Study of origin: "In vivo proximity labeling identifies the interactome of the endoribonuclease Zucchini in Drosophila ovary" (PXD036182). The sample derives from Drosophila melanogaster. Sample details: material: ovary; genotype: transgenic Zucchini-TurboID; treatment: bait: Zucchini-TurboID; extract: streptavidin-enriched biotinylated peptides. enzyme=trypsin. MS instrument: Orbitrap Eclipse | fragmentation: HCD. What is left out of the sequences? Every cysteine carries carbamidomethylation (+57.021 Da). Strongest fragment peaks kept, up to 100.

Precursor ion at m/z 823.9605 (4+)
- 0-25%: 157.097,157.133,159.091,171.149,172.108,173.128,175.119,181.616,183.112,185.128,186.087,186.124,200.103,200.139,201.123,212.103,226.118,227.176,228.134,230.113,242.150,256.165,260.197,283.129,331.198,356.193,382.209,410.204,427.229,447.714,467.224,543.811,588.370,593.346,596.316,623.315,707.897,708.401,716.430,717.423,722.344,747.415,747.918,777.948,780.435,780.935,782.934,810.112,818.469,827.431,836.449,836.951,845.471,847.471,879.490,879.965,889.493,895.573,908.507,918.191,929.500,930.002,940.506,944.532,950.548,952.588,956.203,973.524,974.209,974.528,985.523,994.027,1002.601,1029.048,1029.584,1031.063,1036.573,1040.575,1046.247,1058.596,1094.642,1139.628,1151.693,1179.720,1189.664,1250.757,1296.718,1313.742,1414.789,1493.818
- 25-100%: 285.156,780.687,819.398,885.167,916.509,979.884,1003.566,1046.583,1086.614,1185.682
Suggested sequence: GVQAANVLLTRIAQVSEQTQVGLAEQKEALK (prob. 0.99)
Molecular formula: C142H246N42O47
Theoretical neutral mass: 3291.8151 Da
Error: -0.7 ppm
Explained intensity: 56%
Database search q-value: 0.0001
Peak annotations: y10 1086.61, b3 285.16, y11 1185.68, y8 916.51, y24+++ 885.17, y27+++ 979.88, y29+++ iso1 1046.58, y28+++ 1003.57, b4 356.19, b2 157.10, y12 1313.74, y10++ 543.81, y26+++ 956.20, y7 845.47, internal-QT 230.11, y13 1414.79, b5-NH3 410.20, y9 1029.58, y23+++ 847.47, internal-VQ 228.13, internal-QA 200.10, internal-VQ-CO 200.14, y17++ iso1 930.00, y13++ iso1 708.40, y16++ 879.97, b5 427.23, y29+++ 1046.25, y25+++ 918.19, b7-NH3 623.32, y19++ 1029.05, internal-AN 186.09, y12-NH3 1296.72, y11++ 593.35, y2 260.20, internal-IA-CO 157.13, y15++ iso1 836.95, y5 588.37, y13++ 707.90, y17++ 929.50, internal-GLA 242.15, y6 716.43, internal-QT-H2O 212.10, internal-IA 185.13, internal-QA-CO 172.11, y15++ 836.45, internal-LL 227.18